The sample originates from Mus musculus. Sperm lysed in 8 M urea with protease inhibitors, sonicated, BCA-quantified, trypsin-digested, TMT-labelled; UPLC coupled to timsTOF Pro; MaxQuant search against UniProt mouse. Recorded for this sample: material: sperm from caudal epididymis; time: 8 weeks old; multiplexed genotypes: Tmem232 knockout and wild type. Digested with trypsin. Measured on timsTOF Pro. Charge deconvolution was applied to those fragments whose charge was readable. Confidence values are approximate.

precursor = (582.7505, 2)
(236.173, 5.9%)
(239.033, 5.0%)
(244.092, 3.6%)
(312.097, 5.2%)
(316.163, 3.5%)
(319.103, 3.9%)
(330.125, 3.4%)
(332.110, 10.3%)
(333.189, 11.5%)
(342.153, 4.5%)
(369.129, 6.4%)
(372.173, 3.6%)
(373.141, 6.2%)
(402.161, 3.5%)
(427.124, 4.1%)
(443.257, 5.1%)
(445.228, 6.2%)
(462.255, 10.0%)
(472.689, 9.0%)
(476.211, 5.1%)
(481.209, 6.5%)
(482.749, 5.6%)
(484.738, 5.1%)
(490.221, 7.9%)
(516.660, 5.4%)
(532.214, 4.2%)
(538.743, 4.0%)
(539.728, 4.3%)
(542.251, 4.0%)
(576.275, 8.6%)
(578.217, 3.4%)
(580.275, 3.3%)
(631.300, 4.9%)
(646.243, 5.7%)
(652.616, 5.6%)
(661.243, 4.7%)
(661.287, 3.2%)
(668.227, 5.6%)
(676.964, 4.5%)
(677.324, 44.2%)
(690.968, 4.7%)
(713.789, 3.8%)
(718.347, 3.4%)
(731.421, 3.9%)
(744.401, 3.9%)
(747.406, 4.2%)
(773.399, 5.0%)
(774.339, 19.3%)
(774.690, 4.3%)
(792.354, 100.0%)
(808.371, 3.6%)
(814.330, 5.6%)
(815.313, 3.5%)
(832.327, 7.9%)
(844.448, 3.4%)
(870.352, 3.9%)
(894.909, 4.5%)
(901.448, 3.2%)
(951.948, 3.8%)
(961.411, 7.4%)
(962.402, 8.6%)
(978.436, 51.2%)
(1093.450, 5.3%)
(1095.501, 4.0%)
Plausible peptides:
* ADWDTDQWK (confidence 99%)
Theoretical neutral mass: 1163.4884 Da
Share of listed intensity explained: 53%
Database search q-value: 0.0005
Observed mass: 1163.486 Da
Residues whose order the peaks leave open: D6-Q7, W8-K9
Peak assignments: [(333.189, "y2"), (576.275, "y4"), (677.324, "y5"), (792.354, "y6"), (978.436, "y7"), (1093.450, "y8"), (832.327, "b7"), (316.163, "y2-17"), (774.339, "y6-18"), (961.411, "y7-17"), (481.209, "y7-17^2+"), (244.092, "DQ internal"), (332.110, "DTD internal")]